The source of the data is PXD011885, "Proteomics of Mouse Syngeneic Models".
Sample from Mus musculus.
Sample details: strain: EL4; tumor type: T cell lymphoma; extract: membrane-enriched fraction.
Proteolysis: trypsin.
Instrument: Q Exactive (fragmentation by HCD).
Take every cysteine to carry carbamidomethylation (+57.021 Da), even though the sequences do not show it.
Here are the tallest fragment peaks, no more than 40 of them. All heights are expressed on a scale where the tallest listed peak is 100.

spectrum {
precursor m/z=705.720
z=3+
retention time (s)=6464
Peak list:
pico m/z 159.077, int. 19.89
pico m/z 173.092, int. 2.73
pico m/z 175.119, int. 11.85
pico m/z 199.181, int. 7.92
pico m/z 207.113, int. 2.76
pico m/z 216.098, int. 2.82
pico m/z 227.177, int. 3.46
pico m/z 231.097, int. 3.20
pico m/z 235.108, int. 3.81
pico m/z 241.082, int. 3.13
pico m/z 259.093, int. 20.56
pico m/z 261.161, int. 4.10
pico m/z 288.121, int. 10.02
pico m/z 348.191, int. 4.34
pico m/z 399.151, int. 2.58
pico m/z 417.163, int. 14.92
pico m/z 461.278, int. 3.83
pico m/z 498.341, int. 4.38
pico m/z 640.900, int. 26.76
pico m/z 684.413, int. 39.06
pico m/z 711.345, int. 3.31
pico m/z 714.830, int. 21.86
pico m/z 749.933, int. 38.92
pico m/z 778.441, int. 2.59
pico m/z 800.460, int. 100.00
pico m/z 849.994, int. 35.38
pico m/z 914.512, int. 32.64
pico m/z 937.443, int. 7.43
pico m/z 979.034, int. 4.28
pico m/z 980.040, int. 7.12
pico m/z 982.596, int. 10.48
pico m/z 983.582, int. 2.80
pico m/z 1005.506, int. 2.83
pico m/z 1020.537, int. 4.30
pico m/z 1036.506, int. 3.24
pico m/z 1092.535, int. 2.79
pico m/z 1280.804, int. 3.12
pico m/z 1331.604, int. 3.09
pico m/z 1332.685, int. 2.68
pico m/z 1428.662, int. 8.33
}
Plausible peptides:
1. SAEEVTMSPAITIMRPILR [0.99]
Molecular formula: C91H159N25O28S2
Monoisotopic mass: 2114.1228 Da
Bonds covered: 9 of 18
From protein: Inositol 1,4,5-trisphosphate-gated calcium channel ITPR2 (Itpr2, Q9Z329)
Observed mass: 2114.138 Da
Fragment ions:
* 175.119 = y1+ +R
* 498.341 = y4+ +PIL
* 640.900 = y11++
* 684.413 = y12++ +S
* 749.933 = y13++ +M
* 800.460 = y14++ +T
* 849.994 = y15++ +V
* 914.512 = y16++ +E
* 979.034 = y17++ +E
* 159.077 = b2+ +SA
* 288.121 = b3+ +E
* 417.163 = b4+ +E
* 982.596 = y8-NH3+
* 399.151 = b4-H2O+
* 199.181 = int(IL-CO)
* 227.177 = int(IL)
* 231.097 = int(EE-CO)
* 241.082 = int(EE-H2O)
* 259.093 = int(EE)